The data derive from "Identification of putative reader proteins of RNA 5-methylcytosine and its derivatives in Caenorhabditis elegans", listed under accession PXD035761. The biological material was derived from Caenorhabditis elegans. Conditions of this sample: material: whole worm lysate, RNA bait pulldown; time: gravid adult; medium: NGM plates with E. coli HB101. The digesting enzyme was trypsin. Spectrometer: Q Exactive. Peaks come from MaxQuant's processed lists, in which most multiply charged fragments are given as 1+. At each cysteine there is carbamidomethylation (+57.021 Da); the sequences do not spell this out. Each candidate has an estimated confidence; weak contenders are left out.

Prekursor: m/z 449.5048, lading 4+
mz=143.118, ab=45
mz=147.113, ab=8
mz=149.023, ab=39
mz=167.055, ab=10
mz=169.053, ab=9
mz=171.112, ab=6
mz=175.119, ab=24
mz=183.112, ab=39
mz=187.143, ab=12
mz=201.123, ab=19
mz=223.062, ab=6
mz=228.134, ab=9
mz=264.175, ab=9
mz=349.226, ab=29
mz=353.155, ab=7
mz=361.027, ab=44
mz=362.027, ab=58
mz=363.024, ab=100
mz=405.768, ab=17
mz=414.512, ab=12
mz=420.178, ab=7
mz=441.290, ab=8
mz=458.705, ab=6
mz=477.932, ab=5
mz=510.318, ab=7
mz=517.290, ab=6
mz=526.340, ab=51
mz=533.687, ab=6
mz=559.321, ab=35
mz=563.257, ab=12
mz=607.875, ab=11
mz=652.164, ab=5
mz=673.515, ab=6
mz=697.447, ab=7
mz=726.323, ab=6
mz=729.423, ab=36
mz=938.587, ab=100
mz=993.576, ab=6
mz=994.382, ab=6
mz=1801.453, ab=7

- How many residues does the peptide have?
  16 amino acid residues.

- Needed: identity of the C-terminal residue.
  R, that is, arginine.

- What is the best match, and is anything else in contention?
  EVTNHYLGAIVAPVRR - firm, 99%

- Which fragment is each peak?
  y1 at 175.119, a2 at 201.123, y4^2+ at 264.175, y6^2+ at 349.226, TNH internal at 353.155, y7^2+ at 405.768, y8^2+ at 441.290, y4-17 at 510.318, y10^2+ at 526.340, b5-18 at 563.257, y11^2+ at 607.875, y6 at 697.447, b6-18 at 726.323, y9 at 938.587

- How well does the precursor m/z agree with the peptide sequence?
  The m/z should be 449.5048 in theory, so the error is 0.0 ppm.

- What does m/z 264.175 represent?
  At m/z 264.175: y4^2+, corresponding to the last 4 residues (PVRR), charge 2+.